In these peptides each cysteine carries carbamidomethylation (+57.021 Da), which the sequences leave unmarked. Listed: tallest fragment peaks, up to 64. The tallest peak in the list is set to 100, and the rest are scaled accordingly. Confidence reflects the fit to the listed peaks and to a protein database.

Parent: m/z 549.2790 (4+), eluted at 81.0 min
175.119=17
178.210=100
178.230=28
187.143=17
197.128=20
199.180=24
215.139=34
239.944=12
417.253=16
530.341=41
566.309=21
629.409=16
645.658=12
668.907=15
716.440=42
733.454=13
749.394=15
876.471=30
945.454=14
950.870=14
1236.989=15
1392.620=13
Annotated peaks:
175.119 y1
215.139 a2
417.253 y2
530.341 y3
566.309 b5-H2O
629.409 y4
716.440 y5
876.471 y6
Peptide call: ELNARPMEVFMCSVLK(gg)R (prob. 90%)
Mods: a diglycine remnant of ubiquitin on K16 | Elemental formula: C93H156N28O27S3 | Calculated monoisotopic mass: 2193.0857 Da | Mass error: +0.6 ppm | Backbone bonds with an ion: 6 of 16 | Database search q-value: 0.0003 | Source protein: Small COPII coat GTPase SAR1A (SAR1A, Q9NR31) | Location: 167-183 | Taxon: Homo sapiens | Measured neutral mass: 2193.087 Da

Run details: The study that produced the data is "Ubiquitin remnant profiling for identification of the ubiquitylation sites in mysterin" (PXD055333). The sample under study is from Homo sapiens. Sample details: strain: HEK293T; material: cells; genotype: mysterin RING finger mutant (H4014N) overexpression; extract: K-ε-GG ubiquitin remnant peptide enrichment. Protease for the digest: trypsin. The peptide ions were fragmented by HCD; the mass spectrometer was Orbitrap Fusion Lumos.